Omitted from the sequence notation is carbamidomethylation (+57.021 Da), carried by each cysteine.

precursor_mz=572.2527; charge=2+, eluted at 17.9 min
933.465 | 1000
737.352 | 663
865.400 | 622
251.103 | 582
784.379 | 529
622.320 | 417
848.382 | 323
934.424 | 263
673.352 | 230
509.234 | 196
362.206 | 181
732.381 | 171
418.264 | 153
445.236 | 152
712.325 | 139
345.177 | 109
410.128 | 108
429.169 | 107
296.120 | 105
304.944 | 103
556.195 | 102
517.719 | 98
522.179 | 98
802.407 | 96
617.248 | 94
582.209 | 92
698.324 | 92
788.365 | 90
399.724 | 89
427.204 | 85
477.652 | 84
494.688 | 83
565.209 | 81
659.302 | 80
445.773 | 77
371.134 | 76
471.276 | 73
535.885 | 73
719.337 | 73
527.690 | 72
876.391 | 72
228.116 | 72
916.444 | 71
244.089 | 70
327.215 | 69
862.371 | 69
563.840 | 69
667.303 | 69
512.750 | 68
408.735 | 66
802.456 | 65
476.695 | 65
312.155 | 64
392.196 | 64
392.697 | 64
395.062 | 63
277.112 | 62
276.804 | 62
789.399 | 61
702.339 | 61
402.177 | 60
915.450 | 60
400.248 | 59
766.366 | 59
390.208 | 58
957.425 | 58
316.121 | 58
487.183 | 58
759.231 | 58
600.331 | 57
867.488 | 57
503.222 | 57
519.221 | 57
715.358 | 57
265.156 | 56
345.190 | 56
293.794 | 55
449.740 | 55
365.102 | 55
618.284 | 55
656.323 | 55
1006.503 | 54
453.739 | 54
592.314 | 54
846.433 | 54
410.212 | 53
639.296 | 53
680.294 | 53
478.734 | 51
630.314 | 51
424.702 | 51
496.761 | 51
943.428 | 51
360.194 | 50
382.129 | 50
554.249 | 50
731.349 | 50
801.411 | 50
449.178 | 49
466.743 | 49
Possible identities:
* DYQDLM[Oxidation]NTK (confident)
Mods: oxidation on M6; Mass error: -0.5 ppm; Intensity explained: 33%; Protein's organism: Bos taurus; Residues whose order the peaks leave open: D1-Y2, N7-K9
Labelled peaks:
| m/z | ion |
|---|---|
| 362.206 | y3 |
| 509.234 | y4 |
| 622.320 | y5 |
| 737.352 | y6 |
| 865.400 | y7 |
| 522.179 | b4 |
| 345.177 | y3-NH3 |
| 445.236 | y4-CH4SO |
| 673.352 | y6-CH4SO |
| 719.337 | y6-H2O |
| 801.411 | y7-CH4SO |
| 848.382 | y7-NH3 |
| 617.248 | b5-H2O |
| 251.103 | a2 |

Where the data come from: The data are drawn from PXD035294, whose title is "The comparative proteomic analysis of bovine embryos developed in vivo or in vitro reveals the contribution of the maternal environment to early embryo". Taxon: Bos taurus. Enzymatic digestion was performed using trypsin. Instrument: timsTOF.